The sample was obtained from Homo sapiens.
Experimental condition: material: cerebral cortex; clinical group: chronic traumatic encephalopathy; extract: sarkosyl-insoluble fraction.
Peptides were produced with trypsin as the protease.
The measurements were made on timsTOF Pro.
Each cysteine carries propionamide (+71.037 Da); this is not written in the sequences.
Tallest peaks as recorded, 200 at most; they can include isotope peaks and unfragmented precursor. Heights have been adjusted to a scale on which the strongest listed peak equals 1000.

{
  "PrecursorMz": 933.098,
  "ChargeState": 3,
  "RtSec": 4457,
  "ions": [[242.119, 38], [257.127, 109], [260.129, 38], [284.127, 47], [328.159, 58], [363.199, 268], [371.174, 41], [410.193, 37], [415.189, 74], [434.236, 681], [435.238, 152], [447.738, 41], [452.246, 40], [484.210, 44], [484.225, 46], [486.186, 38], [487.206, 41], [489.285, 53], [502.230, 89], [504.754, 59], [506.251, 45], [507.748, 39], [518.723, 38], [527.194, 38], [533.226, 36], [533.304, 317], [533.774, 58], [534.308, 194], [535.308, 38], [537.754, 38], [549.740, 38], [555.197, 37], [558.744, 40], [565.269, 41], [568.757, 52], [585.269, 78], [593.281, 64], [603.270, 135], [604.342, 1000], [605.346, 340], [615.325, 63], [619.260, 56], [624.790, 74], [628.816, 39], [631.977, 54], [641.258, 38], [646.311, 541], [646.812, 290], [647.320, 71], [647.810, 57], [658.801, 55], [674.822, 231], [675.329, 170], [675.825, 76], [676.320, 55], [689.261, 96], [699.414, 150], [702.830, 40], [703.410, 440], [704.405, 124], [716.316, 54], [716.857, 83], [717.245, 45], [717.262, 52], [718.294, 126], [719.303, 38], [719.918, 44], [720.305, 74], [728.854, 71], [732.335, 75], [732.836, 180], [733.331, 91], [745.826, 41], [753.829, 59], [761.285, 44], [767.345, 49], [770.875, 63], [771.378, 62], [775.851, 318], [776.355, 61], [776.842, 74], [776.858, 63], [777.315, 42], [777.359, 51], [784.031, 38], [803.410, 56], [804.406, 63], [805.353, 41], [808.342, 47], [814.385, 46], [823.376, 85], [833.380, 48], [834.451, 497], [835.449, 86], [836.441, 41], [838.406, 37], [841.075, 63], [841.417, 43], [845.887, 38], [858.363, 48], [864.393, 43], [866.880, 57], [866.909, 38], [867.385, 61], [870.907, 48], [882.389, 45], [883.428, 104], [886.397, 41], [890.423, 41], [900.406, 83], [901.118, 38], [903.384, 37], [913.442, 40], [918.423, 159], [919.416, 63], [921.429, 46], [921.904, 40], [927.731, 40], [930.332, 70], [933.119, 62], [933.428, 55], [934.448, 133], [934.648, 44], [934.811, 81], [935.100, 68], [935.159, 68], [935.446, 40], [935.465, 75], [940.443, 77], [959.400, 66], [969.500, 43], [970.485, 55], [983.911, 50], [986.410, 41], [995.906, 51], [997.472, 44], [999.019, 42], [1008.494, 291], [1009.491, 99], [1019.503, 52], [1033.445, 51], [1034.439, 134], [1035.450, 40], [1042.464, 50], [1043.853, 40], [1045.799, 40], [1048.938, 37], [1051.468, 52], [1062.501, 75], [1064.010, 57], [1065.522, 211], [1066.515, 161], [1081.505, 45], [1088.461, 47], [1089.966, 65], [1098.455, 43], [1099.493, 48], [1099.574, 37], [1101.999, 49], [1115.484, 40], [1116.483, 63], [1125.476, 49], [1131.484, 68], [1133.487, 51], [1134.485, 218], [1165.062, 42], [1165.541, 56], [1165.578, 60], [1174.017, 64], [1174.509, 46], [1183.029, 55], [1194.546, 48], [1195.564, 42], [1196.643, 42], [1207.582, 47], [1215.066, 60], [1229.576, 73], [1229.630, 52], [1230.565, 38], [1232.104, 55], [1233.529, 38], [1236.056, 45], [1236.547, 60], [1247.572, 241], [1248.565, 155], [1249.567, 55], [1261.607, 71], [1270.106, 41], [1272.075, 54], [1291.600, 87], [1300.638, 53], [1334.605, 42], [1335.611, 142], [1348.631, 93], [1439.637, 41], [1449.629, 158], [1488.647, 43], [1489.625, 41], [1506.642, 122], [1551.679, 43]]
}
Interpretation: GAGAASSTDSLDTLSN[Deamidated]GPEGCMVAVATSR
Conf.: confident, 98%
Not ruled out: -
PTMs: deamidation on N16
Elemental formula: C111H185N33O47S2
Share of listed intensity explained: 55%
Cleavages seen: 22 of 28
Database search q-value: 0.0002
Precursor neutral mass: 2796.272 Da
Fragment annotation:
257.127 → b4
284.127 → GPE internal
328.159 → b5
363.199 → y3
415.189 → b6
434.236 → y4
435.238 → y4 iso1
484.210 → b7-H2O
502.230 → b7
504.754 → y9²⁺
533.304 → y5
534.308 → y5 iso1
535.308 → y5 iso2
585.269 → b8-H2O
603.270 → b8
604.342 → y6
605.346 → y6 iso1
646.311 → y12²⁺
646.812 → y12²⁺ iso1
647.320 → y12²⁺ iso2
674.822 → y13²⁺
675.329 → y13²⁺ iso1
675.825 → y13²⁺ iso2
676.320 → y13²⁺ iso3
703.410 → y7
718.294 → b9
719.303 → b9 iso1
732.335 → y14²⁺
767.345 → y15-NH3²⁺
775.851 → y15²⁺
776.355 → y15²⁺ iso1
776.858 → y15²⁺ iso2
777.359 → y15²⁺ iso3
823.376 → y16-H2O²⁺
834.451 → y8
835.449 → y8 iso1
890.423 → a11
900.406 → b11-H2O
918.423 → b11
940.443 → y18²⁺
1008.494 → y9
1009.491 → y9 iso1
1033.445 → b12
1065.522 → y10
1116.483 → b13-H2O
1134.485 → b13
1183.029 → y23-H2O²⁺
1194.546 → y11
1229.576 → b14-H2O
1247.572 → b14
1248.565 → b14 iso1
1249.567 → b14 iso2
1291.600 → y12
1334.605 → b15
1348.631 → y13
1449.629 → b16
1488.647 → b17-H2O
1489.625 → b17-NH3
1506.642 → b17